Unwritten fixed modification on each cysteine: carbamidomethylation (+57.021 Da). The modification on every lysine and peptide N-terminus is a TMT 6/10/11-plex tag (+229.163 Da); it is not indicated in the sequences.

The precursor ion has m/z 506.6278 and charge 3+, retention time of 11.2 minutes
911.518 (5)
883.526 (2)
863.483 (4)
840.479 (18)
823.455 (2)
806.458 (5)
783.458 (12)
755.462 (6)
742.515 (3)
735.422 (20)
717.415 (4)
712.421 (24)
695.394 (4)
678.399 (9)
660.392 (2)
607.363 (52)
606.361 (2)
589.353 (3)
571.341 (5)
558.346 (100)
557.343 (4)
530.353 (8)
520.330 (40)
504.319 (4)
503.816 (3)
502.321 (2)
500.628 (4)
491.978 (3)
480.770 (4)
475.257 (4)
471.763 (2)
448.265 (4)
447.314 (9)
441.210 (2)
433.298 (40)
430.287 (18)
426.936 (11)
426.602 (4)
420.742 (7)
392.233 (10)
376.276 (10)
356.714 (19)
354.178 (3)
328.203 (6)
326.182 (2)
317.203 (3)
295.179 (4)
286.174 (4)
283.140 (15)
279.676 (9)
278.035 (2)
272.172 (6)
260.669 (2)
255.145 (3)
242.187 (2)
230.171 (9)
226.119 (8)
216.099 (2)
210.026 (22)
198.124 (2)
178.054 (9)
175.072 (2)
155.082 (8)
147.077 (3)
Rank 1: SLQPGAGASSGK [high]
Modified residues: only the fixed ones; Formula: C59[13C]8H114N16[15N]2O21; Calculated monoisotopic mass: 1516.8615 Da; Precursor error: +0.0 ppm; Bond coverage: 11 of 11; Source protein: Presenilin (CHLRE_02g078858v5, A0A2K3E0E4)
Fragment assignments: 558.346 is b3; 607.363 is y4; 433.298 is y2; 520.330 is y3; 712.421 is b5; 735.422 is y6; 430.287 is b2; 840.479 is b7; 283.140 is int(QPG); 783.458 is b6; 376.276 is y1; 230.171 is whole tag; 678.399 is y5; 155.082 is int(PG); 530.353 is a3; 226.119 is int(QP); 755.462 is a6; 806.458 is y7; 911.518 is b8; 717.415 is y6-18; 695.394 is b5-17; 480.770 is y9^2+; 500.628 is prec-18^3+; 863.483 is y8; 295.179 is y4-18^2+; 317.203 is b1; 589.353 is y4-18; 354.178 is int(QPGA); 147.077 is int(SS-28); 175.072 is int(SS); 260.669 is y3^2+; 502.321 is y3-18; 660.392 is y5-18; 198.124 is int(QP-28); 883.526 is a8; 823.455 is b7-17; 471.763 is y9-18^2+; 441.210 is int(PGAGAS); 216.099 is int(GAS)

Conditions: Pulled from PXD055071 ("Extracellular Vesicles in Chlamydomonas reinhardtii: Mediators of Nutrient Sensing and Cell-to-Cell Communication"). Source organism: Chlamydomonas reinhardtii. The sample: material: extracellular vesicles from culture medium. The enzyme used for digestion was trypsin. The spectra come from Orbitrap Fusion, and fragmentation was by HCD.